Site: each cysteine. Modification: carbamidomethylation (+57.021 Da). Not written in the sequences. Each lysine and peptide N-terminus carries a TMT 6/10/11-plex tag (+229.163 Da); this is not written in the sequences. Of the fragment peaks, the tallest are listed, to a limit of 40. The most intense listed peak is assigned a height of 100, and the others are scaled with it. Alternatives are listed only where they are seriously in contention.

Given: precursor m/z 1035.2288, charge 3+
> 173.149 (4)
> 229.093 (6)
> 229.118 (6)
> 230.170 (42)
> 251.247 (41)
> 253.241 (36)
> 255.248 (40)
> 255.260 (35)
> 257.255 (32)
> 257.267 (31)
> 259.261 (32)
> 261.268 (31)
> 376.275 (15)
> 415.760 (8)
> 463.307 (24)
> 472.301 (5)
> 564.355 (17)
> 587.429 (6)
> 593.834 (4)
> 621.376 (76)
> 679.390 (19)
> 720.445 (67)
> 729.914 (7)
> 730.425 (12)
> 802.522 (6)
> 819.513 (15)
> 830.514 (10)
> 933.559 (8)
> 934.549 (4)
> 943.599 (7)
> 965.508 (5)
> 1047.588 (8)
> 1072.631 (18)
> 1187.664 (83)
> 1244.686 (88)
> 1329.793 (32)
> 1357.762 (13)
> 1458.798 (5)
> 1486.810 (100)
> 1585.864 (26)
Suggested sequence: KNELEDGIEVLDDQNNVVGTSK
Estimated confidence: almost certain, 99%
Mods: only the fixed ones | Molecular formula: C124[13C]12H226N31[15N]3O47 | Monoisotopic mass: 3102.6653 Da | Error: -0.2 ppm | Cleavages seen: 16 of 21 | Observed mass: 3102.665 Da | Order not shown by the fragments: N2-E3, V10-Q14
Fragment matches:
- 229.093: int. NN
- 229.118: int. EV
- 230.170: cleaved tag
- 376.275: y1
- 415.760: b3^2
- 463.307: y2
- 472.301: b4^2
- 564.355: y3
- 587.429: b1
- 621.376: y4
- 679.390: b8^2
- 720.445: y5
- 802.522: a3
- 819.513: y6
- 830.514: b3
- 933.559: y7
- 943.599: b4
- 1047.588: y8
- 1072.631: b5
- 1187.664: b6
- 1244.686: b7
- 1357.762: b8
- 1486.810: b9

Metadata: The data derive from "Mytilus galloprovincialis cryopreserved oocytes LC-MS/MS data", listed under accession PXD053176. Organism of origin: Mytilus galloprovincialis. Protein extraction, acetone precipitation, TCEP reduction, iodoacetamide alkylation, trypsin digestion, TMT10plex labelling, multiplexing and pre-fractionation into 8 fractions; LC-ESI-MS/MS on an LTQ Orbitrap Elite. Sample details: material: oocytes; multiplexed conditions: seawater control, DMSO 1.5 M, ethylene glycol 1.5 M, each cryoprotectant with flash freezing or monitored slow freezing; fraction: 3. Peptides were generated by digestion with trypsin. Instrument for these spectra: LTQ Orbitrap Elite.